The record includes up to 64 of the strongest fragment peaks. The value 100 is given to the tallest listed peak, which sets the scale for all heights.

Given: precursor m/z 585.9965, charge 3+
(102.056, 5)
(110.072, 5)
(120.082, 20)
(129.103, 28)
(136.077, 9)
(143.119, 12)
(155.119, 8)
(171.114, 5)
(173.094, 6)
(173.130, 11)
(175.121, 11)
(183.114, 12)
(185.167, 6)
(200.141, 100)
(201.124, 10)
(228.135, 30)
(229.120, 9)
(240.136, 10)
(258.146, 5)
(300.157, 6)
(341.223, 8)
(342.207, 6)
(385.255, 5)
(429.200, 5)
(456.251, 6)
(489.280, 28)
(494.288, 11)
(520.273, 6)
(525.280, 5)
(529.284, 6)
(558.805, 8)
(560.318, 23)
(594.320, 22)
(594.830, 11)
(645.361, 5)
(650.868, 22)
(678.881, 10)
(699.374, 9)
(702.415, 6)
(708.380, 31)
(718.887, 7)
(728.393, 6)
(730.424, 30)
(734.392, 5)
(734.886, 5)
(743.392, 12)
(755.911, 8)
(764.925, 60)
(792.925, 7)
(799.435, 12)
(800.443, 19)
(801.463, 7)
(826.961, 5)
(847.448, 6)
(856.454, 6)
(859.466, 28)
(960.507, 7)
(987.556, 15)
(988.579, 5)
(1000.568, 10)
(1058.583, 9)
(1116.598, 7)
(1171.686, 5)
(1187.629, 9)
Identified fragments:
y1 +R	175.121
y5	489.280
y6 +A	560.318
y8 +GL	730.424
y9 +E	859.466
y10 +K	987.556
y10^2	494.288
y11 +E	1116.598
y11^2	558.805
y12 +A	1187.629
y12^2	594.320
y13^2 +I	650.868
y14^2 +D	708.380
y15^2 +L	764.925
b2 +NI	228.135
b3 +L	341.223
b4 +D	456.251
b15^2	734.886
y14-H2O^2	699.374
y15-H2O^2	755.911
a2	200.141
internal-GL-CO	143.119
internal-GL	171.114
internal-SI-CO	173.130
internal-SI-H2O	183.114
internal-SI	201.124
internal-LD	229.120
internal-EK-H2O	240.136
internal-EK	258.146
internal-DIA	300.157
internal-DIAE	429.200
imm(E)	102.056
Possible sequences:
#1 NILDIAEKEGLAGGSIR (prob. 0.99)
Modified residues: none; Elemental formula: C75H130N22O26; Calculated mass: 1754.9527 Da; Share of listed intensity explained: 67%; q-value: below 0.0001; Order not shown by the fragments: N1-I2, G10-L11, G13-S15

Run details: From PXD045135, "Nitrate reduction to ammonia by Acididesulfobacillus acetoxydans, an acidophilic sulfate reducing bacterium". The sample comes from Acididesulfobacillus acetoxydans. Recorded for this sample: strain: DSM 29876; material: cells; medium: anoxic basal medium with glycerol and yeast extract; time: mid-exponential phase; treatment: nitrate as electron acceptor (20 mM nitrate). The peptides come from proteins digested with trypsin. Acquired on Orbitrap Exploris 480 with HCD.